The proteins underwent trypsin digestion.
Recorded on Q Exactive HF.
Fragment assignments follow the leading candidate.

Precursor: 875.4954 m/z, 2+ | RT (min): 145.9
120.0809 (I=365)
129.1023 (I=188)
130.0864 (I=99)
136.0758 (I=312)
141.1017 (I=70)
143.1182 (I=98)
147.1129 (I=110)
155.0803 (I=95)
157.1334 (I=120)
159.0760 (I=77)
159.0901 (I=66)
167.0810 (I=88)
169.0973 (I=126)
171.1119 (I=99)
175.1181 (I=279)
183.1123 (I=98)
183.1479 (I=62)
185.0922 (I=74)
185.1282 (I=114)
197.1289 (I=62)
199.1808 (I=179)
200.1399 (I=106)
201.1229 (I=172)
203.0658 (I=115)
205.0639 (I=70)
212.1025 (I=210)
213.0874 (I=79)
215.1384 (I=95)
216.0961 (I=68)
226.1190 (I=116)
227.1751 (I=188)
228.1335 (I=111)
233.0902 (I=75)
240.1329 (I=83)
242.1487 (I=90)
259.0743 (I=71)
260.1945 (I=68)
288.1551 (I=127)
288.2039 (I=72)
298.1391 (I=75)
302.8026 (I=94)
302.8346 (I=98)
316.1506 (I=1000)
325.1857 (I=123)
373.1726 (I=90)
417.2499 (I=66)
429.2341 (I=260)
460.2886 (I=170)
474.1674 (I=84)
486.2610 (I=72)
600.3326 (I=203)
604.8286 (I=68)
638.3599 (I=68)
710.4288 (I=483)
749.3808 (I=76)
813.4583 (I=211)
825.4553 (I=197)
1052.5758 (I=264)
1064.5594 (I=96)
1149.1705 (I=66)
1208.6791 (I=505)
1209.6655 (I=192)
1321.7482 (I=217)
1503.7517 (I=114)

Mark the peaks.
{"y1": 175.12, "y2": 288.20, "y4": 460.29, "y6": 710.43, "y7": 825.46, "y9": 1052.58, "y11": 1208.68, "y12": 1321.75, "b2": 203.07, "b3": 316.15, "b4": 429.23, "b3-H2O": 298.14, "a3": 288.16}

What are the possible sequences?
SDILLGVNIDHIATLR (0.99)

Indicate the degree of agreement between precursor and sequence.
-1.3 ppm, based on a calculated m/z of 875.4965.

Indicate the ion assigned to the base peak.
m/z 316.1506 = b3; the first 3 residues (SDI), charge 1+.

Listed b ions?
b2, b3 and b4.

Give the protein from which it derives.
Pyridoxine 5'-phosphate synthase (pdxJ, B4F044, Proteus mirabilis), residues 2 to 17.